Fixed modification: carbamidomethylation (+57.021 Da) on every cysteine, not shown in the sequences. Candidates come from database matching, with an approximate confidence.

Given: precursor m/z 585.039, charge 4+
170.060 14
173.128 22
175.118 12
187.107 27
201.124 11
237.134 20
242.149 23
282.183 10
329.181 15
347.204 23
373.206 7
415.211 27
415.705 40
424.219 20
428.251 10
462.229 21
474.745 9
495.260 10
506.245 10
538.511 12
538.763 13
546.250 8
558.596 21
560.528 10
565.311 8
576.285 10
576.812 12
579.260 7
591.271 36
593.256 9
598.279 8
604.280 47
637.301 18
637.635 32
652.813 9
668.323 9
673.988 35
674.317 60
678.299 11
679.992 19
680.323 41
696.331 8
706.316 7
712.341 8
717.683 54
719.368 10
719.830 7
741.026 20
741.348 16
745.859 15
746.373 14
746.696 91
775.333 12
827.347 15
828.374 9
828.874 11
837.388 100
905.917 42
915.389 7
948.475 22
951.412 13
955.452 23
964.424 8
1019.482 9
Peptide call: VSLQVHPDRVDEDQKEDATR (confident)
Formula: C96H157N31O37; Explained intensity: 70%; Cleavages seen: 13 of 19; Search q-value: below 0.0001; Order not fixed by the main ion series: P7-D11, E12-D13, A18-T19
Fragment ions: 173.128 [internal SL-CO], 175.118 [y1], 187.107 [b2], 201.124 [internal SL], 237.134 [internal VH], 242.149 [internal LQ], 282.183 [b3-H2O], 329.181 [internal SLQ], 347.204 [y3], 415.211 [y7-H2O++], 415.705 [y7-NH3++], 424.219 [y7++], 428.251 [b4], 462.229 [y4], 506.245 [internal HPDR], 538.511 [y18++++], 538.763 [y18++++ isotope], 546.250 [y9++], 558.596 [y14+++], 591.271 [y5], 604.280 [y15+++], 637.301 [y16+++], 637.635 [y16+++ isotope], 679.992 [y17+++], 680.323 [y17+++ isotope], 717.683 [y18+++], 719.368 [y6], 745.859 [b13++], 746.696 [y19+++], 828.374 [y14-H2O++], 828.874 [y14-NH3++], 837.388 [y14++], 905.917 [y15++], 955.452 [y16++], 1019.482 [y17++]

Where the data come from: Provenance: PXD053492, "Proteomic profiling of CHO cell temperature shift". Material from Cricetulus griseus was analysed. Sample details: strain: CHO-K1 (monoclonal antibody producing); material: cells; medium: SFM-II; treatment: 37 °C (no shift). enzyme=trypsin. The mass spectrometer used was Orbitrap Eclipse, with HCD as the fragmentation method.